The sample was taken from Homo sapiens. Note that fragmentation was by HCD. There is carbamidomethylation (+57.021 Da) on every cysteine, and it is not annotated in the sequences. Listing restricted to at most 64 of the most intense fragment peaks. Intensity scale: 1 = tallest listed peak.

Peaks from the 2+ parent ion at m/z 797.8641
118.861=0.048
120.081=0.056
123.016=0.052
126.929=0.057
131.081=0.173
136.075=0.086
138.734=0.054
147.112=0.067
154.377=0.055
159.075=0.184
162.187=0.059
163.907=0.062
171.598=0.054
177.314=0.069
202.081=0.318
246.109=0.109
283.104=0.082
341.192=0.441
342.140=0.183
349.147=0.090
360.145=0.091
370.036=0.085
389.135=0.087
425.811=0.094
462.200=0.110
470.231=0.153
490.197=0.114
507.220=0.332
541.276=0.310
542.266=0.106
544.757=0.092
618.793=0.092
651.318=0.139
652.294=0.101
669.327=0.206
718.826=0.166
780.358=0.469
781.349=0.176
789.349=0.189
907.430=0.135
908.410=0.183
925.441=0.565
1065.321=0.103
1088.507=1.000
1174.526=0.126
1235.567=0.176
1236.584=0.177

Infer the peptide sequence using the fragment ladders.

Precursor m/z 797.8641, charge 2+, neutral mass 1593.714 Da.

y series | from C-terminus | start H2O + H+ (19.018):
y1 147.112: +128.094 = K
y3 341.192: +194.080 = a gap that may be G + H (this step gives no order)
y4 470.231: +129.039 = E
y5 541.276: +71.045 = A
y6 669.327: +128.051 = Q
y8 925.441: +256.114 = a gap consistent with Q + Q
y9 1088.507: +163.066 = Y
y10 1235.567: +147.060 = F
Gap between the last y ion and the whole peptide (MH+): 359.15 = an open gap

Stepping through the b ions from the N-terminus, beginning from a proton (1.007):
b2 159.075: +158.068 = a gap that may be A + S, or G + T (this step gives no order)
b3 246.109: +87.034 = S
b4 360.145: +114.036 = N
b5 507.220: +147.075 = F

Together the steps give (158.068 Da)SNFY(256.114 Da)QAE(194.080 Da)K, with each open stretch written as its mass.

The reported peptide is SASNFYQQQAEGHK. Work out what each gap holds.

SA weighs 158.069, for the gap of 158.068.
QQ weighs 256.117, for the gap of 256.114.
GH weighs 194.080, for the gap of 194.080.
Calculated mass 1593.717 Da; observed 1593.714 Da.

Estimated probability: 99%
Fragment matches:
ion	m/z
imm(F)	120.081
a2	131.081
imm(Y)	136.075
y1	147.112
b2	159.075
int(SN)	202.081
b3	246.109
y3	341.192
b4-18	342.140
int(SNF)	349.147
b4	360.145
y4	470.231
b5-17	490.197
b5	507.220
y5	541.276
y9^2	544.757
y6-18	651.318
y6-17	652.294
y6	669.327
y12^2	718.826
y7-17	780.358
precursor-17^2	789.349
y8-18	907.430
y8-17	908.410
y8	925.441
y9	1088.507
y10	1235.567